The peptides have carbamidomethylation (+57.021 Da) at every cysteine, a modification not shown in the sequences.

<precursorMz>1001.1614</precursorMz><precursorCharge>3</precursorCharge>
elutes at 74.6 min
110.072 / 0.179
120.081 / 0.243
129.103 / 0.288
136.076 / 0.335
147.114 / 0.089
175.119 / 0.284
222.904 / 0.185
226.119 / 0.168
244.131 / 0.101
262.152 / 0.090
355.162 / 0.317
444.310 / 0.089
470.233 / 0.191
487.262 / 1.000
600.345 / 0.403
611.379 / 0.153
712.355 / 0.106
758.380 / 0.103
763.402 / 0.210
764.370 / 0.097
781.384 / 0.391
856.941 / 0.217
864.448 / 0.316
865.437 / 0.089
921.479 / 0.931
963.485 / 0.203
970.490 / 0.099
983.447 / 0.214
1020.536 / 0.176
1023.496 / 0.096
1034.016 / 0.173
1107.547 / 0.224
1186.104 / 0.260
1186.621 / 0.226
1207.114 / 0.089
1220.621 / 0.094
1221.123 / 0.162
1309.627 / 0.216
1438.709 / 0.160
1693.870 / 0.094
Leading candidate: SIPEQANAAVPDSVALESDSVGTYLPGASR - 0.90
Modified residues: none
Calculated monoisotopic mass: 3000.4676 Da
Protein: Intermembrane lipid transfer protein VPS13D (VPS13D, Q5THJ4)
Position in protein: 2592-2621
Observed mass: 3000.462 Da
Peaks accounted for:
110.072 / 0.179 "?"
120.081 / 0.243 "?"
129.103 / 0.288 "?"
136.076 / 0.335 "imm(Y)"
147.114 / 0.089 "?"
175.119 / 0.284 "y(1)"
222.904 / 0.185 "?"
226.119 / 0.168 "int PGA"
244.131 / 0.101 "y(5) 2+"
262.152 / 0.090 "y(2)"
355.162 / 0.317 "int PEQ"
444.310 / 0.089 "?"
470.233 / 0.191 "y(5)-NH3"
487.262 / 1.000 "y(5)"
600.345 / 0.403 "y(6)"
611.379 / 0.153 "?"
712.355 / 0.106 "?"
758.380 / 0.103 "?"
763.402 / 0.210 "y(7)"
764.370 / 0.097 "?"
781.384 / 0.391 "?"
856.941 / 0.217 "?"
864.448 / 0.316 "y(8)"
865.437 / 0.089 "?"
921.479 / 0.931 "y(9)"
963.485 / 0.203 "b(10)-H2O"
970.490 / 0.099 "?"
983.447 / 0.214 "?"
1020.536 / 0.176 "y(10)"
1023.496 / 0.096 "?"
1034.016 / 0.173 "?"
1107.547 / 0.224 "?"
1186.104 / 0.260 "?"
1186.621 / 0.226 "?"
1207.114 / 0.089 "?"
1220.621 / 0.094 "?"
1221.123 / 0.162 "?"
1309.627 / 0.216 "y(13)"
1438.709 / 0.160 "y(14)"
1693.870 / 0.094 "?"

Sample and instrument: The sample was prepared from Homo sapiens. Recorded for this sample: material: liver tissue; method: LC-MS/MS, Q Exactive HF. Protein cleavage by trypsin. Fragmentation used: HCD.